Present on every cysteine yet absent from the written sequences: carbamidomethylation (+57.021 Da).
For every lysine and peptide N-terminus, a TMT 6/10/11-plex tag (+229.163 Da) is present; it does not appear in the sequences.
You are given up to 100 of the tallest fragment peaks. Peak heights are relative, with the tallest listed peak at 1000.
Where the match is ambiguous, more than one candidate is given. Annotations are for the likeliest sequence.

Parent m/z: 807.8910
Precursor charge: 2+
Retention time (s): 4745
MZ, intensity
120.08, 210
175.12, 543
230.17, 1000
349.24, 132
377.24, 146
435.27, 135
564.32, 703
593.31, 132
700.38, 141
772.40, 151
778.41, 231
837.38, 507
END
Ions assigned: 175.12 y1 | 435.27 y3 | 564.32 y4 | 778.41 y6 | 377.24 b1 | 593.31 b3 | 837.38 b5 | 349.24 a1 | 120.08 immonium F | 230.17 whole tag
Assignment: FTDEDVDELFR (very strong, 99%)
Source protein: Myosin regulatory light polypeptide 9b (myl9b, Q6NVA6)
Protein positions: 134-144
Species: Danio rerio
Precursor neutral mass: 1613.767 Da
Residues whose order the peaks leave open: T2-D3, E4-D5, V6-D7, L9-F10

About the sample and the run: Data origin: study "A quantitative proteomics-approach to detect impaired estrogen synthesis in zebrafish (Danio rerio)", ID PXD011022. The sample material stems from Danio rerio. Sample details: material: testis; time: 21 days exposure. enzyme=trypsin. What were the spectra measured on? Q Exactive.